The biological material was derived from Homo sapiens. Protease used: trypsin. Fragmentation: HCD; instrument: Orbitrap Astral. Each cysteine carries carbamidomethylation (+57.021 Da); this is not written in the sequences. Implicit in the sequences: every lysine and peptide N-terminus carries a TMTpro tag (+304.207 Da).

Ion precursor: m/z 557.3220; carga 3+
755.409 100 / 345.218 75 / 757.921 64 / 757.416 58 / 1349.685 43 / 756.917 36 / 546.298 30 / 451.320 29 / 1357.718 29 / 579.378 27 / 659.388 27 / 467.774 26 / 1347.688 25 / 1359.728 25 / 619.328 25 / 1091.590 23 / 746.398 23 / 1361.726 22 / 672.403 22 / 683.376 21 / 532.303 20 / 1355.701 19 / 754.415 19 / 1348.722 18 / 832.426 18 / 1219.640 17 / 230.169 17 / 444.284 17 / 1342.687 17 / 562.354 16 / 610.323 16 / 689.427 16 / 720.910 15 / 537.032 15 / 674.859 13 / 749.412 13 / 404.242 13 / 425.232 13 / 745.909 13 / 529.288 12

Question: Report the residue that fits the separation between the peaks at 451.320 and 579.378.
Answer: The peaks are 128.058 apart, matching glutamine (Q) with residue mass 128.059.

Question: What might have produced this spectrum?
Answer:
1. RLDCLEQK [90%]

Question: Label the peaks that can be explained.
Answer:
  345.22 b3 2+
  425.23 b4 2+
  451.32 y1
  546.30 b6 2+
  562.35 y2-NH3
  579.38 y2
  610.32 b7 2+
  672.40 b3-NH3
  689.43 b3
  832.43 b4-NH3
  1091.59 b6
  1219.64 b7

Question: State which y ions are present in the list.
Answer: y1 and y2.

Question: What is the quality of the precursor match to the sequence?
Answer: Since the calculated m/z is 557.3232, the error works out to -2.2 ppm.

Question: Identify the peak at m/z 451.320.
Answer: Ion y1 is the peak at m/z 451.320: the last residue (K), charge 1+.